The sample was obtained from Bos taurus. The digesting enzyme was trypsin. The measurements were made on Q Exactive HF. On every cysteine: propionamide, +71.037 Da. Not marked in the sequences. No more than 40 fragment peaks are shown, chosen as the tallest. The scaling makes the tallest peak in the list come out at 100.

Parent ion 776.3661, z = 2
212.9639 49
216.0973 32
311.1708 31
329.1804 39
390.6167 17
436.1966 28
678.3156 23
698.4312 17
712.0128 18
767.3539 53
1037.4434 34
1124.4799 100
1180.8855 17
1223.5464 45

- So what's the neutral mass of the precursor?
  Take the m/z, subtract 1.00728, multiply what remains by 2, and you get 1550.718 Da.

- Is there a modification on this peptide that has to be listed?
  Negative.

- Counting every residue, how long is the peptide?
  It contains 13 residues.

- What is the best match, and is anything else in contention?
    QSIVSGCQEICSR, probability 99%

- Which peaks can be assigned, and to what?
  b(2) = 216.0973 | b(3)-H2O = 311.1708 | b(3) = 329.1804 | y(3) = 436.1966 | y(5) = 678.3156 | precursor-H2O++ = 767.3539 | y(8) = 1037.4434 | y(9) = 1124.4799 | y(10) = 1223.5464